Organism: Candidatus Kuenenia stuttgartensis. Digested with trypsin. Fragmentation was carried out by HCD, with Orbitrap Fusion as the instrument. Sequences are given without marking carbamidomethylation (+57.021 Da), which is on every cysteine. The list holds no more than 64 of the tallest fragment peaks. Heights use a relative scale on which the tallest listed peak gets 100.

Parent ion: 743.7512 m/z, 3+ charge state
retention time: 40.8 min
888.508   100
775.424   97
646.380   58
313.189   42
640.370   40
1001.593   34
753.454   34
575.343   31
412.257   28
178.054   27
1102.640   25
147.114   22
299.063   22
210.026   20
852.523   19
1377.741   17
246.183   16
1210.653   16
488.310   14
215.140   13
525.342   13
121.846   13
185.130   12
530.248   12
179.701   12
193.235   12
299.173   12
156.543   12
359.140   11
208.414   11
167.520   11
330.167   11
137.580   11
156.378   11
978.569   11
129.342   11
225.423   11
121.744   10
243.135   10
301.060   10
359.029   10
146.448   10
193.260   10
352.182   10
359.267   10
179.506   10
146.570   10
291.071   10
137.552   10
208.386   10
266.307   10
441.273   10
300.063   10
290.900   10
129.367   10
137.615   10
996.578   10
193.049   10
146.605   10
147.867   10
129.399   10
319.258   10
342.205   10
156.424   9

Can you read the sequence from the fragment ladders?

The neutral mass calculated from the precursor m/z 743.7512 and charge 3+ is 2228.232 Da.

y ladder, read from the C-terminal end, beginning with water plus a proton (19.018):
y1 147.114: +128.096 = K
y2 246.183: +99.069 = V
y3 359.267: +113.084 = L/I
y4 488.310: +129.043 = E
y5 575.343: +87.033 = S
y6 646.380: +71.037 = A
y7 775.424: +129.044 = E
y8 888.508: +113.084 = L/I
y9 1001.593: +113.085 = L/I
y10 1102.640: +101.047 = T
y? 1377.741: +275.101 = a gap consistent with M(+15.99) + Q
What remains between the final y ion and the whole peptide (MH+)? 851.50 = residues left unassigned

b ladder (N-terminus first), start = proton (1.007):
b2 185.130: +184.123 = a gap consistent with A + L/I
b3 313.189: +128.059 = Q
b4 412.257: +99.068 = V
b5 525.342: +113.085 = L/I
b6 640.370: +115.028 = D
b7 753.454: +113.084 = L/I
b8 852.523: +99.069 = V
b10 996.578: +144.055 = a gap consistent with G + S

Given the precursor mass, the b ion at 996.578 and the y ion at 1102.640 break bonds that are 131.03 apart: M

These steps get as far as {184.123}QVLDLV{144.055}MTLLEASELVK, leaving the gaps open. Mass does not tell L from I, so L stands for either.

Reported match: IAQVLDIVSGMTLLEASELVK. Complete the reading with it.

184.123 Da is IA, whose residues add up to 184.121.
144.055 Da is SG, whose residues add up to 144.053.
Peptide mass: 2228.234 Da (calculated).

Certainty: 0.99
Assigned peaks:
147.114 → y1
246.183 → y2
359.267 → y3
488.310 → y4
575.343 → y5
646.380 → y6
775.424 → y7
888.508 → y8
1001.593 → y9
1102.640 → y10
1377.741 → y13
185.130 → b2
313.189 → b3
412.257 → b4
525.342 → b5
640.370 → b6
753.454 → b7
852.523 → b8
996.578 → b10
978.569 → b10-H2O
1210.653 → b12-H2O
215.140 → int. TL
243.135 → int. LE
299.173 → int. AQV
330.167 → int. SEL
342.205 → int. LDI
441.273 → int. VLDI